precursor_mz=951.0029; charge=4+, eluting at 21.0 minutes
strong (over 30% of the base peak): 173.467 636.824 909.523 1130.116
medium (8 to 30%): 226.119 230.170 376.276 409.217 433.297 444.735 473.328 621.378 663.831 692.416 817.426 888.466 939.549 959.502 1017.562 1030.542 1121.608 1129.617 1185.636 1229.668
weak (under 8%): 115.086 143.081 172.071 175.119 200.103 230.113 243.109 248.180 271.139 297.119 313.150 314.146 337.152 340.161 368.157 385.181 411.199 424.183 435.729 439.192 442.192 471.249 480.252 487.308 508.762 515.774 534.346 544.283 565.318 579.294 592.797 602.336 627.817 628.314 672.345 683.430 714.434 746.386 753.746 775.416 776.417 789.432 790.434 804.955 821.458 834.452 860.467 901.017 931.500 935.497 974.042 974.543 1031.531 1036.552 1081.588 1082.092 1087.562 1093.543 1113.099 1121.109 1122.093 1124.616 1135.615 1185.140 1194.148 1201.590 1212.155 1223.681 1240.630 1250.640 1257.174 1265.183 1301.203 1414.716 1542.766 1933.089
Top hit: K[+229.1629]EDSGAAAAGNAAAQPQSEPLK[+229.1629]DVTNEASTGK[+229.1629] (confidence 99%)
Mods: a TMT 6/10/11-plex tag on K1, a TMT 6/10/11-plex tag on K22 and a TMT 6/10/11-plex tag on K32 | Intensity explained: 75% | Cleavages seen: 27 of 31 | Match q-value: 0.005 | Source protein: RRM domain-containing protein (CTHT_0034440, G0S6C7) | Residues the ladder does not order: K1-E2, S4-G5, P20-K22
Interpreted peaks: 1130.116 y17++; 636.824 b12++; 909.523 y13++; 959.502 b8; 230.170 cleaved tag; 888.466 b7; 1030.542 b9; 817.426 b6; 621.378 y4; 1017.562 y15++; 1185.636 y18-NH3++; 1229.668 y19++; 444.735 b7++; 692.416 y5; 376.276 y1; 226.119 internal QP; 663.831 b13-NH3++; 433.297 y2; 409.217 b6++; 1121.608 y17-NH3++; 1036.552 y8; 974.543 y14++ isotope; 1265.183 y20++; 314.146 internal AAGN; 534.346 y3; 1135.615 y9; 480.252 b8++; 515.774 b9++; 243.109 internal AGN; 1082.092 y16++ isotope; 1414.716 b14; 435.729 b7-H2O++; 628.314 b12-NH3++; 672.345 b13++; 1087.562 b10; 974.042 y14++; 1250.640 y10; 602.336 b3; 1121.109 y17-H2O++; 627.817 b12-H2O++; 935.497 y7; 487.308 b2; 1194.148 y18++; 746.386 b5; 592.797 b11-NH3++; 442.192 internal PQSE; 544.283 b10++; 115.086 internal AA-CO; 1081.588 y16++; 1542.766 b15; 821.458 y6; 931.500 a8; 471.249 b8-H2O++; 1185.140 y18-H2O++; 143.081 internal AA; 753.746 y17+++; 313.150 internal PQS; 901.017 y13-NH3++; 271.139 internal AAQ; 172.071 internal GN; 1201.590 b11; 683.430 internal PLK[+229.1629]D; 860.467 a7; 789.432 a6; 200.103 internal AQ

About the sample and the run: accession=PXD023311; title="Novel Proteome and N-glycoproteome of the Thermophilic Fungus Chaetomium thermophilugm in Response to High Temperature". The sample originates from Thermochaetoides thermophila. The enzyme used for digestion was trypsin. Setup: Q Exactive Plus, HCD.